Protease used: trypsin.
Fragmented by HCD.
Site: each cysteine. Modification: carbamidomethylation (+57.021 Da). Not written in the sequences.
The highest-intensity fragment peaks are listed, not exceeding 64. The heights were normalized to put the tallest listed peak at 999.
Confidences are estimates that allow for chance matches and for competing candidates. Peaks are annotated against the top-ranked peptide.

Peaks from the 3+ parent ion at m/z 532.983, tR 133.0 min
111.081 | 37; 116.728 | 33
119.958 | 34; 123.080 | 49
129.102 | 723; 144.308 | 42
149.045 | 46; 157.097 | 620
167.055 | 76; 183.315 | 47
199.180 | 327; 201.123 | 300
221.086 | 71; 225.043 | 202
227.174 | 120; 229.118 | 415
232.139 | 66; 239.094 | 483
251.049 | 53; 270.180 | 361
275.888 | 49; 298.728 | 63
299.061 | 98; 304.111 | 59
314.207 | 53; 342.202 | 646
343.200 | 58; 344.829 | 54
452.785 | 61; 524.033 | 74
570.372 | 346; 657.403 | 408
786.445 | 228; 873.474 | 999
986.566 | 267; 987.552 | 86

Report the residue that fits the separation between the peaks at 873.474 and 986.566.
Gap: 113.092 | Match: leucine or isoleucine (L/I) | Residue mass: 113.084

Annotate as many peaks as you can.
y8 873.474, a1 129.102, internal-ILD 342.202, b1 157.097, internal-LD 229.118, y6 657.403, b2 270.180, y5 570.372, internal-IL-CO 199.180, internal-IS 201.123, y9 986.566, y7 786.445, internal-IL 227.174, y2 232.139, internal-SES 304.111, internal-LIS 314.207

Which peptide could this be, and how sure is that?
[+43.0058]-IILDLISESPIKGR
Confidence in the match: confident

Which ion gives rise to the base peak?
m/z 873.474 represents y8, namely the last 8 residues (SESPIKGR), charge 1+.

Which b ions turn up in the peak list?
b1 and b2.